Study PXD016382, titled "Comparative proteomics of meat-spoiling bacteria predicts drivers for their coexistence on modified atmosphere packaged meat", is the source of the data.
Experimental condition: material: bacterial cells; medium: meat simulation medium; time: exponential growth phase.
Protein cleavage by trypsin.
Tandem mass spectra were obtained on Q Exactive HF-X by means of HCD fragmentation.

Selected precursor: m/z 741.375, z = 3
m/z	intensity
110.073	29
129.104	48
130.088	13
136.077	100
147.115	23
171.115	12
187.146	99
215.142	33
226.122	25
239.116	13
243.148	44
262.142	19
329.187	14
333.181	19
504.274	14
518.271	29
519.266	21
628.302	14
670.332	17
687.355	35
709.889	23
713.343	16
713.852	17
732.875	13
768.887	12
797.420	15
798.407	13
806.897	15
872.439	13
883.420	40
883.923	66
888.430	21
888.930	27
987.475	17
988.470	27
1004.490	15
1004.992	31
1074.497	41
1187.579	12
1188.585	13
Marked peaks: 147.115 [y1], 262.142 [y2], 333.181 [y3], 519.266 [y4], 687.355 [y6], 872.439 [y8], 1074.497 [y10], 1187.579 [y11], 713.343 [y13 2+], 883.420 [y16 2+], 1004.490 [y18 2+], 215.142 [b2], 329.187 [b3], 797.420 [b7], 518.271 [b9 2+], 129.104 [y1-H2O], 130.088 [y1-NH3], 670.332 [y6-NH3], 187.146 [a2], 226.122 [int PQ], 239.116 [int TH], 243.148 [int NK], 110.073 [imm(H)], 883.923 [y16 2+ isotope], 1004.992 [y18 2+ isotope], 1188.585 [y11 isotope]
Putative peptide: TINKPQDTHISDGQPAWADK [99%]
Modified residues: none; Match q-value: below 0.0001; Source protein: RsmF rRNA methyltransferase first C-terminal domain-containing protein (KII88_07430, A0AB35G068); Species: Leuconostoc gelidum